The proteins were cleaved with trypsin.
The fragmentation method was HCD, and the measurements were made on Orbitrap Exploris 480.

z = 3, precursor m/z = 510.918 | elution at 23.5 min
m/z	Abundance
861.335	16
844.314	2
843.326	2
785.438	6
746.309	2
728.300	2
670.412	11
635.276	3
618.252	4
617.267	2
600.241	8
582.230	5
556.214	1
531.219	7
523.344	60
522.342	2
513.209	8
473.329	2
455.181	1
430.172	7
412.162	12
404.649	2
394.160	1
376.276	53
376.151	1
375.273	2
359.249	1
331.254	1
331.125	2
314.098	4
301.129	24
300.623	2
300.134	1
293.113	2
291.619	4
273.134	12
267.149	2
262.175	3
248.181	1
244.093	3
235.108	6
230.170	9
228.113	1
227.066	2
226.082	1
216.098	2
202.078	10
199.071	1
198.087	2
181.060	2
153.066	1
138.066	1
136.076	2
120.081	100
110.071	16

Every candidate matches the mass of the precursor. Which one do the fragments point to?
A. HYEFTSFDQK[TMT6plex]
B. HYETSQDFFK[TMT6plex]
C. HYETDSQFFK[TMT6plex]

Answer: B
b and y ions matched in the spectrum: 3 for A, 11 for B and 8 for C.

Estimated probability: 99%
Peak assignments: 110.071 [imm H], 120.081 [imm F], 136.076 [imm Y], 198.087 [internal SQ-H2O], 216.098 [internal SQ], 230.170 [intact tag], 244.093 [internal QD], 262.175 [y2^2], 273.134 [a2], 293.113 [internal YE], 300.623 [b5-H2O^2], 301.129 [b2], 331.125 [internal SQD], 359.249 [y1-NH3], 376.151 [internal YET-H2O], 376.276 [y1], 394.160 [internal YET], 412.162 [b3-H2O], 430.172 [b3], 513.209 [b4-H2O], 523.344 [y2], 531.219 [b4], 600.241 [b5-H2O], 618.252 [b5], 670.412 [y3], 728.300 [b6-H2O], 746.309 [b6], 785.438 [y4], 843.326 [b7-H2O], 844.314 [b7-NH3], 861.335 [b7]